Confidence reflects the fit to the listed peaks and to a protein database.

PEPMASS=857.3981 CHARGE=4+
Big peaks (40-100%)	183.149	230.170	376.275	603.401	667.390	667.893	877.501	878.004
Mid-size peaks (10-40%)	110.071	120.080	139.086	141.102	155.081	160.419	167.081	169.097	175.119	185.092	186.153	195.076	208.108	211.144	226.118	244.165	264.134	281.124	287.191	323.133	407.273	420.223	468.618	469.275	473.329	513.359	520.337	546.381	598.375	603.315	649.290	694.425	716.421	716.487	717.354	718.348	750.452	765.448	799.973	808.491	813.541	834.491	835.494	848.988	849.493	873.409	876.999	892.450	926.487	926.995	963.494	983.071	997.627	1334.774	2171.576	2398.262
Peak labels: 376.275 is y1 | 546.381 is y3 | 603.401 is y4 | 716.487 is y5 | 813.541 is y6 | 407.273 is y6^2+ | 997.627 is y8 | 603.315 is b3 | 717.354 is b4 | 873.409 is b6-H3PO4 | 120.080 is immonium F | 230.170 is intact tag
Best match: [+229.1629]-MQNNSS[+79.9663]PSIS[+79.9663]PNTSFTSDGSPSPLGGIK[+229.1629] via the M+1 peak (unlikely); [+229.1629]-MQNNSS[+79.9663]PSISPNTSFTSDGS[+79.9663]PSPLGGIK[+229.1629] via the M+1 peak (unlikely); [+229.1629]-MQNNS[+79.9663]SPSIS[+79.9663]PNTSFTSDGSPSPLGGIK[+229.1629] via the M+1 peak (unlikely); [+229.1629]-MQNNSS[+79.9663]PS[+79.9663]ISPNTSFTSDGSPSPLGGIK[+229.1629] via the M+1 peak (unlikely)

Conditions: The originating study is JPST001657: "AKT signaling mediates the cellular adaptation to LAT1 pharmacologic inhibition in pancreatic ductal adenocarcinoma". Source species: Homo sapiens. Proteolytic enzyme: trypsin. Instrument: Q Exactive.